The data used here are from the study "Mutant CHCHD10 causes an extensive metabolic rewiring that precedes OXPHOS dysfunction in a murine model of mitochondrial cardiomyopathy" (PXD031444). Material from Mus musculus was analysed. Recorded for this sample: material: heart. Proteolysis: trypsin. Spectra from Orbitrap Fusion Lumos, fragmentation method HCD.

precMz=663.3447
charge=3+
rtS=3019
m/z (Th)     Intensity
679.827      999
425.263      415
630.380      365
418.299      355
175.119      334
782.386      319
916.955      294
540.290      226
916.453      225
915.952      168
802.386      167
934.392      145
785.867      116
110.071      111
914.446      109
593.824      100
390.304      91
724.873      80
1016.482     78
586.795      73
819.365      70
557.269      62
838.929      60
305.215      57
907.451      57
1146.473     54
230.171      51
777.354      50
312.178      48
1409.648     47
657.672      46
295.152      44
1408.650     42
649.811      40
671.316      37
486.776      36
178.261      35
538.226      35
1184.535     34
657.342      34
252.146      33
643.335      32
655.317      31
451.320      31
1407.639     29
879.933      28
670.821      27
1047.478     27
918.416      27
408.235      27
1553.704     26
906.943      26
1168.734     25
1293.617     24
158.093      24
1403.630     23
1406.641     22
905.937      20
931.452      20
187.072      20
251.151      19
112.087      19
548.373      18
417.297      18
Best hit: (tmtpro)-IPDGERVDFDDIHR (prob. 0.99)
Modifications: a TMTpro tag on the N-terminus
Molecular formula: C80[13C]7H135N23[15N]2O28
Precursor mass error: +1.9 ppm
Bond coverage: 10 of 13
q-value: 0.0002
Neutral mass: 1987.012 Da
Residues the ladder does not order: P2-D3, G4-E5, V7-D8
Peak annotations:
immonium H 110.07
immonium R-NH3 112.09
y1-NH3 158.09
y1 175.12
int(GE) 187.07
int(IH) 251.15
y2-NH3 295.15
cleaved tag 305.22
y2 312.18
a1 390.30
y3-NH3 408.24
b1 418.30
y3 425.26
b6 2+ 486.78
y4 540.29
y9 2+ 586.80
b8 2+ 593.82
b3 630.38
y5 655.32
prec-H2O 3+ 657.34
prec-NH3 3+ 657.67
y11-H2O 2+ 670.82
y11-NH3 2+ 671.32
y11 2+ 679.83
b10 2+ 724.87
y13-NH3 2+ 777.35
b11 2+ 782.39
y13 2+ 785.87
y6 802.39
b12 2+ 838.93
b13 2+ 907.45
y8 1016.48
y13-NH3 1553.70